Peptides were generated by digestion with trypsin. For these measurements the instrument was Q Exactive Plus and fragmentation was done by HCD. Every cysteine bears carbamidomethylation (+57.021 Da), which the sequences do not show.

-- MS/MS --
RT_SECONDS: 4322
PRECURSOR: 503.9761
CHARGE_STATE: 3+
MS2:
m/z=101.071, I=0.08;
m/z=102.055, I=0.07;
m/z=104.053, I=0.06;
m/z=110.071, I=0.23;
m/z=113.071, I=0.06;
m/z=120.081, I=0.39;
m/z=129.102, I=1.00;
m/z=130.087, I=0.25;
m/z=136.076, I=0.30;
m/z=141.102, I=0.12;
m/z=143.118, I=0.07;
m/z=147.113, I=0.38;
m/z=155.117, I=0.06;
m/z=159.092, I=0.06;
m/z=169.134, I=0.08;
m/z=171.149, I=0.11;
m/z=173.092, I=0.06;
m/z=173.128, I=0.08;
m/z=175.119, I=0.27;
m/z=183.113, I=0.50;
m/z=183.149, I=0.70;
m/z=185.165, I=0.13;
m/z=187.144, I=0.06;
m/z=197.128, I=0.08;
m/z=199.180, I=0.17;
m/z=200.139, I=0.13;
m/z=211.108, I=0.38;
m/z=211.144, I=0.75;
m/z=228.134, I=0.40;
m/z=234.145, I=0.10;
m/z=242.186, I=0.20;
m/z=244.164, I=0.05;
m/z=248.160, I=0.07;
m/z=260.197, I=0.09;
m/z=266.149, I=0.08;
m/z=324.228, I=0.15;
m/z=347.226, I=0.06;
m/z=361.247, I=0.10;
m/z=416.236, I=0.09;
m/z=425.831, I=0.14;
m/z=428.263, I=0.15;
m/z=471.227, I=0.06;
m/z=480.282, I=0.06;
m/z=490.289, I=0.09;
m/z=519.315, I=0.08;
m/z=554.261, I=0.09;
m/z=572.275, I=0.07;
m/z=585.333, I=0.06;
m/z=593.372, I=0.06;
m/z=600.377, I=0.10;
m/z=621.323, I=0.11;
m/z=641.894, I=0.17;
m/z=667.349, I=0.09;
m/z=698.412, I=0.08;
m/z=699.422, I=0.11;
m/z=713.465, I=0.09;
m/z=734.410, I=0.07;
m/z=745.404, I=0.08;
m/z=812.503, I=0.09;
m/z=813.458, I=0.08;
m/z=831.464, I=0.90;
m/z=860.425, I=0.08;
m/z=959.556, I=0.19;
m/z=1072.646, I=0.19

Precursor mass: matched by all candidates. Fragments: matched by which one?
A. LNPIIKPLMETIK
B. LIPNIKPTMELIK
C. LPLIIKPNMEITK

Candidate A, LNPIIKPLMETIK.

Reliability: very strong
What each peak is:
102.055 immonium E
104.053 immonium M
129.102 y1-H2O
130.087 y1-NH3
147.113 y1
200.139 a2
211.108 b2-NH3
228.134 b2
242.186 y2-H2O
260.197 y2
324.228 int PII
361.247 y3
416.236 y7 2+
428.263 y11 3+
471.227 int PLME
480.282 y8 2+
490.289 y4
572.275 int PLMET
593.372 y10 2+
621.323 y5
641.894 y11 2+
734.410 y6
813.458 y7-H2O
831.464 y7
959.556 y8
1072.646 y9